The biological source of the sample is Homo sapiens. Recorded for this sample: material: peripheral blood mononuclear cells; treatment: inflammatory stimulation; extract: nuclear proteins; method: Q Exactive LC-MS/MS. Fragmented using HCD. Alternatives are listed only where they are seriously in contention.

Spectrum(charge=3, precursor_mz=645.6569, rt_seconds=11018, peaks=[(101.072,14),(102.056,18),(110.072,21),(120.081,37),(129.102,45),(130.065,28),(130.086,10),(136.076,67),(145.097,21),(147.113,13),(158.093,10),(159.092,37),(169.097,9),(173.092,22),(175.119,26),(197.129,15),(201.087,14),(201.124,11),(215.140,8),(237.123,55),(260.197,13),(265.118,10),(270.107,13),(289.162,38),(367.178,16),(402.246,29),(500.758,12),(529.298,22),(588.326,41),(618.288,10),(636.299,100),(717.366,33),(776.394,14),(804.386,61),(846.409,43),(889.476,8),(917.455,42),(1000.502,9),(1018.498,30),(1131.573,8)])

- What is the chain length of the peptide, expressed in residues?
  19 residues in total.

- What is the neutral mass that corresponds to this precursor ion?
  Multiplying (m/z − 1.00728) by 3 gives a neutral mass of 1933.949 Da.

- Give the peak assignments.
  y(1)+: 175.119
y(3)+: 289.162
y(4)+: 402.246
y(5)+: 588.326
y(6)+: 717.366
y(7)+: 846.409
y(9)+: 1018.498
y(10)+: 1131.573
b(7)+: 636.299
b(9)+: 804.386
y(1)-NH3+: 158.093
b(7)-H2O+: 618.288
b(11)-H2O+: 1000.502
a(9)+: 776.394
internal TA-CO: 145.097
internal PA: 169.097
internal TA: 173.092
internal LT-H2O: 197.129
internal AE: 201.087
internal LT: 215.140
internal GPD: 270.107
immonium E: 102.056
immonium W: 159.092

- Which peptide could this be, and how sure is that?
  PPTAGPDPALTAEEWLGGR
Est. probability: 0.99

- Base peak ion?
  The m/z 636.299 peak is b(7)+, meaning the first 7 residues (PPTAGPD), charge 1+.

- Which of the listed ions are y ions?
  y1, y3, y4, y5, y6, y7, y9 and y10.

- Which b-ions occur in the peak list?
  b7 and b9.

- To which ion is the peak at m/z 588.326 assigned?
  That's y(5)+ at m/z 588.326, in other words the last 5 residues (WLGGR), charge 1+.